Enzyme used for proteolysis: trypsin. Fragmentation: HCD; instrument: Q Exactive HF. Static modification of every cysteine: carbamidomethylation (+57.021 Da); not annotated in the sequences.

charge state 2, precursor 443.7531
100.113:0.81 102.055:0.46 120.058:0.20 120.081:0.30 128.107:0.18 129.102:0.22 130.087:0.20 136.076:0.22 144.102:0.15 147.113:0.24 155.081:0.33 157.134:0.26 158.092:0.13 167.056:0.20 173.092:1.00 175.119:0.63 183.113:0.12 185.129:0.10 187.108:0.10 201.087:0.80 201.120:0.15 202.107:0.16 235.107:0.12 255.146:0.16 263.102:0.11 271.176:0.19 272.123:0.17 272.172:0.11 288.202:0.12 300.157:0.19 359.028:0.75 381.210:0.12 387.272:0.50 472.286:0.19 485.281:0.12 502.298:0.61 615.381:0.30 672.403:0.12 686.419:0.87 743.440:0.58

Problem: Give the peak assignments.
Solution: y1 = 175.12 | y2 = 288.20 | y3 = 387.27 | y4 = 502.30 | y5 = 615.38 | y6 = 686.42 | b2 = 201.09 | b3 = 272.12 | y1-NH3 = 158.09 | y2-NH3 = 271.18 | a2 = 173.09 | internal AI-CO = 157.13 | internal AI = 185.13 | internal AID = 300.16 | imm(E) = 102.06

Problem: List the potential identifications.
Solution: AEAIDVLR, 99%

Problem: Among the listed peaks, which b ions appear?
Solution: b2 and b3.

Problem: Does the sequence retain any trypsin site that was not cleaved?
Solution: It has none.

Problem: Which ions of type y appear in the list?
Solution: y1, y2, y3, y4, y5 and y6.

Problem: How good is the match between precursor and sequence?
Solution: -0.4 ppm, based on a calculated m/z of 443.7533.